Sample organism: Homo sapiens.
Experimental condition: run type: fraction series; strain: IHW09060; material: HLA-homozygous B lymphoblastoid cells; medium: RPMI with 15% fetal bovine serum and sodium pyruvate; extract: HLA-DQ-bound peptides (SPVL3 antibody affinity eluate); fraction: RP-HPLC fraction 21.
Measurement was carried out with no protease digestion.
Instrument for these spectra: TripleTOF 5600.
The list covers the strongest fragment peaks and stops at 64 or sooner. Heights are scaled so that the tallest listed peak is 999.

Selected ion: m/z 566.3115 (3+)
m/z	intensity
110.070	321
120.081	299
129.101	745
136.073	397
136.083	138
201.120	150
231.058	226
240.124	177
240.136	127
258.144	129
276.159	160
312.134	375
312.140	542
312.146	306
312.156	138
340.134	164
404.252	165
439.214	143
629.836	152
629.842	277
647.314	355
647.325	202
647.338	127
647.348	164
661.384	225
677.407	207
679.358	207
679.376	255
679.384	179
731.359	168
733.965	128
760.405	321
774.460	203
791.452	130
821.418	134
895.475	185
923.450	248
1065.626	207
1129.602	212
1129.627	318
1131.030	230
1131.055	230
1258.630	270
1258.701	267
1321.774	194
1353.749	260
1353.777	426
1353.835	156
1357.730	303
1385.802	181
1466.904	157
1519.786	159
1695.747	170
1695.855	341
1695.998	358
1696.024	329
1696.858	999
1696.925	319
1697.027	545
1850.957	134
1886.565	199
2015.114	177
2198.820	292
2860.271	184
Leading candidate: DDIFRIYIKEKKE
Confidence in the match: secure, 99%
Other possibilities: -
Modifications: none; Monoisotopic mass: 1695.9196 Da; Matched intensity: 27%; Bonds covered: 9 of 12; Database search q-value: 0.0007; Protein match: Sequestosome-1 (SQSTM1, Q13501)
Assignments:
- immonium F, 120.081
- immonium Y, 136.073
- b2, 231.058
- y2-H2O, 258.144
- y2, 276.159
- y3, 404.252
- b5, 647.314
- b10++, 647.348
- y5, 661.384
- y10++, 677.407
- y11++, 733.965
- b6, 760.405
- y6, 774.460
- y12++, 791.452
- a7, 895.475
- b7, 923.450
- y10, 1353.777
- y11, 1466.904
- prec, 1696.925